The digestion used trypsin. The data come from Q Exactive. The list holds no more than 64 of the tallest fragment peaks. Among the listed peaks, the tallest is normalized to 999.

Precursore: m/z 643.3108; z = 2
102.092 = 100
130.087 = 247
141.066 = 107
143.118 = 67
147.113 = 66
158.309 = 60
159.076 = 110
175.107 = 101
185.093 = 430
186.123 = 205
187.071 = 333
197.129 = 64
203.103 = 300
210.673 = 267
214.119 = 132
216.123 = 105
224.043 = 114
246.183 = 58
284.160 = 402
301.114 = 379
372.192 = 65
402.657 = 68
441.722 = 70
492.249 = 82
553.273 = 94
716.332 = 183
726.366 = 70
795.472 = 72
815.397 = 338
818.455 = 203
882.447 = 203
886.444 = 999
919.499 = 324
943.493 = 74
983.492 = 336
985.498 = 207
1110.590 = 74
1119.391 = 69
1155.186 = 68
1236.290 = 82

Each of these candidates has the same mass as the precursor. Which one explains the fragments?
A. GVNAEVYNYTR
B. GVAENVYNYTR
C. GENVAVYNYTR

Option: C; peptide: GENVAVYNYTR.

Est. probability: 99%
Ions assigned: y7 (886.44), b3 (301.11), y6 (815.40), b2 (187.07), y8 (985.50), y5 (716.33), a2 (159.08), y4 (553.27)